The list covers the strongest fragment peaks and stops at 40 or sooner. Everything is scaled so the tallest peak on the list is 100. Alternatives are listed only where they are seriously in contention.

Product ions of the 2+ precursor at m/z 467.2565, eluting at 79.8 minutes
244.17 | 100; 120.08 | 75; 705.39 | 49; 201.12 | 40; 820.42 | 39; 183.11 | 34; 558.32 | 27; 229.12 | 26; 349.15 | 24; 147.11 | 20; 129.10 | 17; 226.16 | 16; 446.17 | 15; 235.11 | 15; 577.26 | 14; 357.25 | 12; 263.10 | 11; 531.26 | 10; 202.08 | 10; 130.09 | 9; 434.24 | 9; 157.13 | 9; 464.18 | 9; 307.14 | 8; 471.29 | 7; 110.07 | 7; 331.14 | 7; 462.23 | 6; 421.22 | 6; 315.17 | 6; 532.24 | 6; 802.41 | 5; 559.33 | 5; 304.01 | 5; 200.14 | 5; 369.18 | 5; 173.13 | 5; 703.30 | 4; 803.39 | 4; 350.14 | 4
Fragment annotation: 244.17 is y2, 120.08 is immonium F, 705.39 is y6, 201.12 is a2, 820.42 is y7, 558.32 is y5, 229.12 is b2, 349.15 is int. FSN, 147.11 is y1, 129.10 is y1-H2O, 226.16 is y2-H2O, 235.11 is int. FS, 577.26 is b5, 357.25 is y3, 263.10 is int. DF, 202.08 is int. SN, 130.09 is y1-NH3, 464.18 is int. DFSN, 471.29 is y4, 462.23 is int. FSNL, 315.17 is int. SNL, 802.41 is y7-H2O, 803.39 is y7-NH3
Likeliest peptide: LDFSNLPK
Reliability: secure
Alternatives: none close
PTMs: none
Chemical formula: C43H68N10O13
Theoretical neutral mass: 932.4967 Da
Mass error: +1.8 ppm
Share of listed intensity explained: 79%
Protein: 2-isopropylmalate synthase (leuA, A0AAI8MPV0)
Location: 303-310
Organism: Helicobacter cinaedi
Observed mass: 932.498 Da
Residues the ladder does not order: none

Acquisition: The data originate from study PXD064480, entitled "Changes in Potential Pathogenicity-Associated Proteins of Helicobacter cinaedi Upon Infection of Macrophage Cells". Organism: Helicobacter cinaedi CCUG 18818 = ATCC BAA-847. Sample conditions: strain: ATCC BAA-847. Proteolysis: trypsin. MS used: Q Exactive HF.